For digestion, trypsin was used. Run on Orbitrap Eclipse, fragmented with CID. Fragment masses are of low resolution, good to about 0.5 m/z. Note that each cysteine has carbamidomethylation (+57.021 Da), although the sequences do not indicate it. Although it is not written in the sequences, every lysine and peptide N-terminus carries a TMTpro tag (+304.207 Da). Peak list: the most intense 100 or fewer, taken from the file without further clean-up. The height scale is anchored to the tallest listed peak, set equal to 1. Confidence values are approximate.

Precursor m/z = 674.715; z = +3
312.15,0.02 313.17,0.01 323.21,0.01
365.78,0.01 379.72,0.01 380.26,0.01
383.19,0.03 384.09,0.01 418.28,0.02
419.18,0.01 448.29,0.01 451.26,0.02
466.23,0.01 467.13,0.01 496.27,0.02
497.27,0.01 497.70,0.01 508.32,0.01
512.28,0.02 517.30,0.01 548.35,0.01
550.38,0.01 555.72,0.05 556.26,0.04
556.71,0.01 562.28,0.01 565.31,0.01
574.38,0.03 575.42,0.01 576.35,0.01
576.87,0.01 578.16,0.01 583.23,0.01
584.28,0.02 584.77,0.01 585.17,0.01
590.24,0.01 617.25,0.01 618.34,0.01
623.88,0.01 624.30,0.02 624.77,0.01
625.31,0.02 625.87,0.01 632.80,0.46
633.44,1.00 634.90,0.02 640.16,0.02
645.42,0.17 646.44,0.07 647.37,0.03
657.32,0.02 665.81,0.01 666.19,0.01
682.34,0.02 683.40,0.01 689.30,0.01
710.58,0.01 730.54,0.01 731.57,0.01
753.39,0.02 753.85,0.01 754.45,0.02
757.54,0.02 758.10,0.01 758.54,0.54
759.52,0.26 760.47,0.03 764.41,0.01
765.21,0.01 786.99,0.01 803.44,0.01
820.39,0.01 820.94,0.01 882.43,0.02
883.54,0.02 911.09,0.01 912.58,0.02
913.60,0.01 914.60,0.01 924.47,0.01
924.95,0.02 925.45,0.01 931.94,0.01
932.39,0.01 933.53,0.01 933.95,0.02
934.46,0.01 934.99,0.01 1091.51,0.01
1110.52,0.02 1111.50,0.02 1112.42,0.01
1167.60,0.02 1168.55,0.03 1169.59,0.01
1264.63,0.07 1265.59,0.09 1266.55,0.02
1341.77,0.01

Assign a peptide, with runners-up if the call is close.
IVGAIPGPMEAWLAHR
Probability correct: 99%

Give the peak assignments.
383.19  y3
384.09  y3 13C
418.28  b1
419.18  b1 13C
555.72  y9++
574.38  b3
575.42  b3 13C
632.80  y11++
645.42  b4
646.44  b4 13C
682.34  y5
758.54  b5
759.52  b5 13C
882.43  y7
912.58  b7
913.60  b7 13C
1264.63  y11

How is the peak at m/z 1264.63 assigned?
The peak at m/z 1264.63 is the ion y11, which here means the last 11 residues (PGPMEAWLAHR), charge 1+.

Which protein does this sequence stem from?
Cystathionine gamma-lyase (KY5_4018, A0A291QC05), residues 232 to 247.